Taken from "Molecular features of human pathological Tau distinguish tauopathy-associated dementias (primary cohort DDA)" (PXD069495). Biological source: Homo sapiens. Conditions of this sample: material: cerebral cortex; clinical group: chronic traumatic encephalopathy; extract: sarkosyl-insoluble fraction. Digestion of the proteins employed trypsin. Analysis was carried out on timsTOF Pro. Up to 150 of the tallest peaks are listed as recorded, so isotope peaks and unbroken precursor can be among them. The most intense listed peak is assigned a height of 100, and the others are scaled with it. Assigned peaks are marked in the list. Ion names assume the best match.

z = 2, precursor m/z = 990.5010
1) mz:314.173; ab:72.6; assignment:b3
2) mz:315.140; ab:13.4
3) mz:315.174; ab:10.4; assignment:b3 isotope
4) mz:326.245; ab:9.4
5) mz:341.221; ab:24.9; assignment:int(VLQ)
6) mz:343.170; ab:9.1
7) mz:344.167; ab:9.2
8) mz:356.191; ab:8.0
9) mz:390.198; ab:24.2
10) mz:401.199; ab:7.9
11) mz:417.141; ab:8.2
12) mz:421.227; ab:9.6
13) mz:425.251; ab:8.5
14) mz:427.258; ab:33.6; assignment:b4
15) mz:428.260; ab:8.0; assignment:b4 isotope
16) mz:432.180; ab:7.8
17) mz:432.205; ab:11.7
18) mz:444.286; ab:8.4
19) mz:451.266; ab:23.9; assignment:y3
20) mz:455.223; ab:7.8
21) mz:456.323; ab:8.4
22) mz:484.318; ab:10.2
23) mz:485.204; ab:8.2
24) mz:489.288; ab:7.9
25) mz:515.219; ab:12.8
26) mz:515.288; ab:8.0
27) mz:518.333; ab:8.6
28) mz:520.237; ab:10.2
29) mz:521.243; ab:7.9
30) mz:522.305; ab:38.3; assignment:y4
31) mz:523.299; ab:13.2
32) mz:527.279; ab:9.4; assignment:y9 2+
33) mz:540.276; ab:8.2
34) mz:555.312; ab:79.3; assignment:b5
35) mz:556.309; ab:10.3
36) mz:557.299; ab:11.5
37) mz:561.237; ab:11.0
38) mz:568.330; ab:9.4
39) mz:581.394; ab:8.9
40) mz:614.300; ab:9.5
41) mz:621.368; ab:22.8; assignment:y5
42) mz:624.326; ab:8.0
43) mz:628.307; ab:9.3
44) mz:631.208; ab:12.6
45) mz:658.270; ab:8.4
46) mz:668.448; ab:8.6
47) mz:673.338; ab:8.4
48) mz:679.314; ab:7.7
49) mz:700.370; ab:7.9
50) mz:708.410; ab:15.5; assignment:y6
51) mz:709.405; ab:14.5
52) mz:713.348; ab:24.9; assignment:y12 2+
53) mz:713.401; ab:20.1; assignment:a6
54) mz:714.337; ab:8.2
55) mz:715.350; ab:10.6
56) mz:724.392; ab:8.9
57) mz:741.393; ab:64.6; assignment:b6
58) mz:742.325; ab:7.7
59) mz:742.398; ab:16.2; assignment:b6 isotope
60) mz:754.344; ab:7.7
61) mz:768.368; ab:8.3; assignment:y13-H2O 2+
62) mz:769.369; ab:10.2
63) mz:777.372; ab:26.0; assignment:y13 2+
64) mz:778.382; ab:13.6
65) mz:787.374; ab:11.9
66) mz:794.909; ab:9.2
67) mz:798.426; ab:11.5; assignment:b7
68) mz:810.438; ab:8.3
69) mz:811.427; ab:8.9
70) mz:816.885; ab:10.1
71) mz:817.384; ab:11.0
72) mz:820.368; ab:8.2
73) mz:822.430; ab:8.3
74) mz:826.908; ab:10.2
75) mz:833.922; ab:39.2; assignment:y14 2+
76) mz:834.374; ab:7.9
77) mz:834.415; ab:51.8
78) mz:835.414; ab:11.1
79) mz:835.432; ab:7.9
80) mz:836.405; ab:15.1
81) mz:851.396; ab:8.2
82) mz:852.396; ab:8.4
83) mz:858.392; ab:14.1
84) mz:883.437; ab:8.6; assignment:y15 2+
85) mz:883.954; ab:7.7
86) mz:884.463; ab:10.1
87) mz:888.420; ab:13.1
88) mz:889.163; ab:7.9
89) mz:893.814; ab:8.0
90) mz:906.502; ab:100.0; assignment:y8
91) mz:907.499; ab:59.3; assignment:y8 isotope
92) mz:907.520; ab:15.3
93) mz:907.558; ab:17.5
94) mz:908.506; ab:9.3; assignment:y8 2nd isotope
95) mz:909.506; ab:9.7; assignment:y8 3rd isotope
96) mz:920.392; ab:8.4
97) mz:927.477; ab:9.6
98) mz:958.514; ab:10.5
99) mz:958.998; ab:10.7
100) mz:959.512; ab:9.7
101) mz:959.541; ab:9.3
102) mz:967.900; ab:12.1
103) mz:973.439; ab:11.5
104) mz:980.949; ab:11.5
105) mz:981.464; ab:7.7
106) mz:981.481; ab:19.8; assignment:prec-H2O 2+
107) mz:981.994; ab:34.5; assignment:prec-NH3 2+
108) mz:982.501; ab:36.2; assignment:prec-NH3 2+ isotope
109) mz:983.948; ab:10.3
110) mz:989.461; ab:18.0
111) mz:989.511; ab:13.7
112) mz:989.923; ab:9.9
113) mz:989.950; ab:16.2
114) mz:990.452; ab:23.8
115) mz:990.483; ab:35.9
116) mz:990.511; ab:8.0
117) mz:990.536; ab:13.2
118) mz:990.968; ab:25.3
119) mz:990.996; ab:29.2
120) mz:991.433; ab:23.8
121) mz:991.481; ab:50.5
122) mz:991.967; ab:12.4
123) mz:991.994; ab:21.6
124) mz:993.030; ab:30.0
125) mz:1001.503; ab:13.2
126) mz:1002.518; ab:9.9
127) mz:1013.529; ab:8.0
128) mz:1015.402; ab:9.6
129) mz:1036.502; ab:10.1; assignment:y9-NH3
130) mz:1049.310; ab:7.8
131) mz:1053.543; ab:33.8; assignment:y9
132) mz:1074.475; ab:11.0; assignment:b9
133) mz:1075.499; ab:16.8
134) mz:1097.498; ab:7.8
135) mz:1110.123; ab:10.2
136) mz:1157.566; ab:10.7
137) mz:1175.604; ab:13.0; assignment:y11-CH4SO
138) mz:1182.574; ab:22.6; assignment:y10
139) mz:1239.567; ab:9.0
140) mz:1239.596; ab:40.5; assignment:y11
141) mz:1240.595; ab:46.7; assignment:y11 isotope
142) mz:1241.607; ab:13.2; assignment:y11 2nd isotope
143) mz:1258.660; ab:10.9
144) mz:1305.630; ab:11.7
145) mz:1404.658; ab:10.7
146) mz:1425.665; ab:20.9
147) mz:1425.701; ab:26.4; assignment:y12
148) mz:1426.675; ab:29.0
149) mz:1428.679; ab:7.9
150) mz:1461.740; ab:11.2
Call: DVVLQWGEM(ox)PTSVAYIR (0.99)
Formula: C89H138N22O27S; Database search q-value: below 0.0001; From protein: Mitogen-activated protein kinase kinase kinase kinase 4 (MAP4K4, O95819); Protein positions: 1153-1169; Residues the ladder does not order: D1-V2, P10-T11, Y15-R17